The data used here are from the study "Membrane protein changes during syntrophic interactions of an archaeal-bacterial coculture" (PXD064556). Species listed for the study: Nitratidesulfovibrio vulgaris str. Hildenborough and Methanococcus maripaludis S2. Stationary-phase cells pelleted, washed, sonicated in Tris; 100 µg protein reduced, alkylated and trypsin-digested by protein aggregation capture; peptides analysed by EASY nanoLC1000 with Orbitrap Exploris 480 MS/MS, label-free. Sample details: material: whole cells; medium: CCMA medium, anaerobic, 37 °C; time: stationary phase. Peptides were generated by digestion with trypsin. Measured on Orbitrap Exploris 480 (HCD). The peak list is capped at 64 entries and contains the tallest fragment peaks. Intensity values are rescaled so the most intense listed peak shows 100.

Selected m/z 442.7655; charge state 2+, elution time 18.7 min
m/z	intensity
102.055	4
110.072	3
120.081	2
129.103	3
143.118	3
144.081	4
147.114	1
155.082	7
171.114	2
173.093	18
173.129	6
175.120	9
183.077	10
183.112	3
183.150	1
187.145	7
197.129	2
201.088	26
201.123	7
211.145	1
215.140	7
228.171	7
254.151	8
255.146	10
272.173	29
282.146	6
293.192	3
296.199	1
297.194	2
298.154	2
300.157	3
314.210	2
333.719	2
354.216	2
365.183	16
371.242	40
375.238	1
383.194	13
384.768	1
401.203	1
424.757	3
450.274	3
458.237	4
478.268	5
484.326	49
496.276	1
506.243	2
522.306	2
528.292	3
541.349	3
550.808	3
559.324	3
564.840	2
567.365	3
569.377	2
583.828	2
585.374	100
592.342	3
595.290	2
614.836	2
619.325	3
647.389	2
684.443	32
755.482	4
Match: EAVTLVPR
Match probability: 0.99
Mass error: +4.2 ppm; Intensity explained: 79%; Cleavages seen: 7 of 7; Precursor neutral mass: 883.516 Da; Stretches of unproven order: none
Peak identities: y1 175.120 | y2 272.173 | y3 371.242 | y4 484.326 | y5 585.374 | y5++ 293.192 | y6 684.443 | y7 755.482 | b2 201.088 | b3 300.157 | b4 401.203 | y2-NH3 255.146 | y3-NH3 354.216 | y5-H2O 567.365 | y6-H2O++ 333.719 | b2-H2O 183.077 | b3-H2O 282.146 | b4-H2O 383.194 | b5-H2O 496.276 | a1 102.055 | a2 173.093 | int AV-CO 143.118 | int AV 171.114 | int VT-CO 173.129 | int VT-H2O 183.112 | int TL-CO 187.145 | int VP 197.129 | int VT 201.123 | int TL 215.140 | int VTL-H2O 296.199 | int VTL 314.210